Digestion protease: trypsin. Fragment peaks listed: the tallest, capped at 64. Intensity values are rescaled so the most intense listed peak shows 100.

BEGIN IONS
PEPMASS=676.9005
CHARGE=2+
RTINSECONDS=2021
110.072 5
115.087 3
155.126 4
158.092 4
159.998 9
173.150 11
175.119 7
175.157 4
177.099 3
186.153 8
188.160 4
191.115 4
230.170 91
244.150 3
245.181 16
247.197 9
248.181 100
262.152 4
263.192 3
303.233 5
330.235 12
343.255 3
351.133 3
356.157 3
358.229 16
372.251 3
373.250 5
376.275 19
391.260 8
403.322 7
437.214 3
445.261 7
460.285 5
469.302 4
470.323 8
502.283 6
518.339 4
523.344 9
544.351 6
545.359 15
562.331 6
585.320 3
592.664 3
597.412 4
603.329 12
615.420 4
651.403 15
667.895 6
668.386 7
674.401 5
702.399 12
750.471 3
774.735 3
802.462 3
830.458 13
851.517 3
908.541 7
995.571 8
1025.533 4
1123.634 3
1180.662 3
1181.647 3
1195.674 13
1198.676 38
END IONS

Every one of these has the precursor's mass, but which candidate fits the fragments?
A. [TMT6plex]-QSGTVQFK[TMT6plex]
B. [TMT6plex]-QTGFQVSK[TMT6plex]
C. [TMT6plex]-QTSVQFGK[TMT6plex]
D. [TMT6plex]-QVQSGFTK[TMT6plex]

[TMT6plex]-QSGTVQFK[TMT6plex], option A. The number of matched b and y ions is 13 for A, 3 for B, 3 for C and 3 for D.

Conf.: very strong, 99%
Assigned peaks: y1 +K[TMT6plex] at 376.275, y2 +F at 523.344, y3 +Q at 651.403, y4 +V at 750.471, y5 +T at 851.517, y6 +G at 908.541, y7 +S at 995.571, b1 +[TMT6plex]-Q at 358.229, b2 +S at 445.261, b3 +G at 502.283, b4 +T at 603.329, b5 +V at 702.399, b6 +Q at 830.458, b4-H2O at 585.320, a1 at 330.235, a5 at 674.401, a6 at 802.462, precursor-H2O^2 at 667.895, precursor-NH3^2 at 668.386, tag ion at 230.170